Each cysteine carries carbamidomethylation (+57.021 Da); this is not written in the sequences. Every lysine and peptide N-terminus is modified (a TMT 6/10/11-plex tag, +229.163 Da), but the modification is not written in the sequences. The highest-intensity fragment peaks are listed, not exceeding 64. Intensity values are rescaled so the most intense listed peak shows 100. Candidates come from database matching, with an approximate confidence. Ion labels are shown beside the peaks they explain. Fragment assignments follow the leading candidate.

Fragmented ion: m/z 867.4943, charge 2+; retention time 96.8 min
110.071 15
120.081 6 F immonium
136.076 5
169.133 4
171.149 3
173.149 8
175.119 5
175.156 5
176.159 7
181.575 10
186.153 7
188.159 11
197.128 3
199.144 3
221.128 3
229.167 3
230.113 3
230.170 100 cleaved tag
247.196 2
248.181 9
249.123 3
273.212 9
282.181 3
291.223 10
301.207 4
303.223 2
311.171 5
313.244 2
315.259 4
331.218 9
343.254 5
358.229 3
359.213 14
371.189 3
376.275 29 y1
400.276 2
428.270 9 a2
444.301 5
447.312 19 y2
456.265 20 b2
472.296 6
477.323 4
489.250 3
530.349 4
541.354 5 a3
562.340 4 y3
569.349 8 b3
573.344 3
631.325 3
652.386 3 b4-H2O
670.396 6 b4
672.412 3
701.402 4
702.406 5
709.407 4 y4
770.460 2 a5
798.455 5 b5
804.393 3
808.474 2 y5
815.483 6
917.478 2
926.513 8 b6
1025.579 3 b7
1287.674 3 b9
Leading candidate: PELTQQVFDAK
Conf.: 98%
Modifications: only the fixed ones
Molecular formula: C73[13C]8H130N16[15N]2O23
Calculated monoisotopic mass: 1732.9765 Da
Intensity explained: 50%
Bond coverage: 9 of 10
Protein: Tubulin beta-5 chain (Tubb5, P99024)
Protein positions: 287-297
Observed mass: 1732.974 Da

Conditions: This sample is of Mus musculus origin. Sample details: strain: C57BL/6J background; material: hippocampus; time: postnatal day 20; extract: total proteome (phospho-enrichment flow-through), high-pH reversed-phase fraction; tmt mix: 5 control and 5 Ndr1/2 double knockout hippocampi; fraction: high-pH fraction 4. Digestion protease: trypsin. Measured on Orbitrap Eclipse (HCD).